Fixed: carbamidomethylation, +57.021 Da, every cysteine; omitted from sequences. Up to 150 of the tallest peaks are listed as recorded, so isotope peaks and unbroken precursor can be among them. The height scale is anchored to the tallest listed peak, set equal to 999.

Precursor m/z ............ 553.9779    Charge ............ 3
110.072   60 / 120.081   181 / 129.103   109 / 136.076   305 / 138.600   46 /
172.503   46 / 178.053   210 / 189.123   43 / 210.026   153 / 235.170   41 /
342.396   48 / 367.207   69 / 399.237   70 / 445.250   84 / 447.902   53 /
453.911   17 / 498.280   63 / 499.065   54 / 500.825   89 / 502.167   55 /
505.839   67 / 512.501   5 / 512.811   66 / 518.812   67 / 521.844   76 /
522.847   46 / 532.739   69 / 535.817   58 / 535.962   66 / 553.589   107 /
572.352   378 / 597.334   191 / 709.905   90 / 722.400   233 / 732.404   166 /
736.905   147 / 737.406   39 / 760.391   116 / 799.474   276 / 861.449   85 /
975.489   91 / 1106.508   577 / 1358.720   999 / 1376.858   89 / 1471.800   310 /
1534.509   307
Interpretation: IERPTYTNLNRLIG
Certainty: confident, 99%
Close rivals: n/a
Modifications: none | Formula: C73H122N22O22 | Calculated mass: 1658.9104 Da | Mass error: +0.9 ppm | Explained intensity: 47% | Bonds covered: 8 of 13 | Order taken from the database: I1-R3, P4-T5, N10-R11, I13-G14
Explained peaks: 136.076 is imm. Y; 189.123 is y(2); 399.237 is b(3); 498.280 is internal NLNR; 572.352 is y(5); 597.334 is b(5); 732.404 is a(6); 760.391 is b(6); 799.474 is y(7); 861.449 is b(7); 975.489 is b(8); 1358.720 is b(11); 1471.800 is b(12)

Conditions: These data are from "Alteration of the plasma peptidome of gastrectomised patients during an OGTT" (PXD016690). The sample derives from Homo sapiens. Sample conditions: material: blood plasma; extract: acetonitrile precipitation and HLB solid-phase extraction (peptides). Enzyme: none (no digestion step). Which instrument? Q Exactive.